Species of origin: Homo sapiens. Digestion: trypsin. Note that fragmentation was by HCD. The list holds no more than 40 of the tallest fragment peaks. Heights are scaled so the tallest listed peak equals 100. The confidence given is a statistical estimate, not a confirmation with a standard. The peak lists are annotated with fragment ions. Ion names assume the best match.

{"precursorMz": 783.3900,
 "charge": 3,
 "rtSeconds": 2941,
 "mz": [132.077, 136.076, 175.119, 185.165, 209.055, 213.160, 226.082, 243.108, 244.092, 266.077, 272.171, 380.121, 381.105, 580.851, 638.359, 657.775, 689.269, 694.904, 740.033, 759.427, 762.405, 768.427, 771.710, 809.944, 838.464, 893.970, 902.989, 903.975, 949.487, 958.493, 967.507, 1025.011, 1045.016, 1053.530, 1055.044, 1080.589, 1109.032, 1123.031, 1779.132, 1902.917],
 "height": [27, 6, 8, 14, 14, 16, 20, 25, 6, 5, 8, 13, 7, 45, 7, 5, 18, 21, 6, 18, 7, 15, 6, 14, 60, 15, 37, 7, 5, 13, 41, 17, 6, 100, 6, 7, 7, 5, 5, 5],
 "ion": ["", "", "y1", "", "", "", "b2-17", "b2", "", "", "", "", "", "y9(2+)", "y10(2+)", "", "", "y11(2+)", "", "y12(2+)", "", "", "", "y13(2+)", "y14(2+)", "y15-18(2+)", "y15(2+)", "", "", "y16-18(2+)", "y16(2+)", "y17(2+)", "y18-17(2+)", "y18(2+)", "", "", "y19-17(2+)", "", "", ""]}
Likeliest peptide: NQGDEEGTEIDTLQFRLQVR 0.99
Molecular formula: C98H158N30O37
Precursor error: +3.3 ppm
Matched intensity: 68%
Source protein: DNA-directed RNA polymerases I and III subunit RPAC1 (POLR1C, O15160)
Protein positions: 126-145
Organism: Homo sapiens